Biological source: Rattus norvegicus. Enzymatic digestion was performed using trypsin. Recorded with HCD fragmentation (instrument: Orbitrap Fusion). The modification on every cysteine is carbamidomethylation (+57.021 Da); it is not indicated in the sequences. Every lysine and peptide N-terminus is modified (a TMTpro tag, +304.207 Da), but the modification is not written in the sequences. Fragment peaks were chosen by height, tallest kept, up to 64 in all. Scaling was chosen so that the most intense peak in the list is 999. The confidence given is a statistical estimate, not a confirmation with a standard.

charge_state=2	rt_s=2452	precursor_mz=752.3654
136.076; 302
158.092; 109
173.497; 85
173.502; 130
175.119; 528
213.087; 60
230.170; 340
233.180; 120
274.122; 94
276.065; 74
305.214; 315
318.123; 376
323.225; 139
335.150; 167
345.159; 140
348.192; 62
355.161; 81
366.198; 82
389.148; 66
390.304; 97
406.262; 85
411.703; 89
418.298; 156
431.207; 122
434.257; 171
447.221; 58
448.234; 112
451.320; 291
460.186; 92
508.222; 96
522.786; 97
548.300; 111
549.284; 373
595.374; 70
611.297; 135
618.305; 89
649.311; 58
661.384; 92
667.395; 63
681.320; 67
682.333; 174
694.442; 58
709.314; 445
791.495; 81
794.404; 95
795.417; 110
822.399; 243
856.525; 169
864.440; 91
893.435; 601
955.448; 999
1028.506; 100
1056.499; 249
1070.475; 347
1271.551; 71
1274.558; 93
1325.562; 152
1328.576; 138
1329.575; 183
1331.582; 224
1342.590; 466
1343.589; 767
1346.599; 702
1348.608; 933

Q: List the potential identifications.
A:
1) EDCIAYICR (high, 99%)

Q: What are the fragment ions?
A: imm. Y = 136.076, y1-NH3 = 158.092, y1 = 175.119, int. CI = 274.122, int. DC = 276.065, whole tag = 305.214, y2-NH3 = 318.123, y2 = 335.150, int. CIA = 345.159, int. IAY = 348.192, int. DCI = 389.148, a1 = 406.262, y3-NH3 = 431.207, b1 = 434.257, y3 = 448.234, int. DCIA = 460.186, int. CIAY = 508.222, b2 = 549.284, y4 = 611.297, a3 = 681.320, y5 = 682.333, b3 = 709.314, a4 = 794.404, y6 = 795.417, b4 = 822.399, b5 = 893.435, y7 = 955.448, a6 = 1028.506, b6 = 1056.499, y8 = 1070.475

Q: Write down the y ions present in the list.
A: y1, y2, y3, y4, y5, y6, y7 and y8.

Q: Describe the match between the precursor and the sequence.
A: Calculation gives m/z 752.3664, hence an error of -1.3 ppm.

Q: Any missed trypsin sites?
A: None were missed.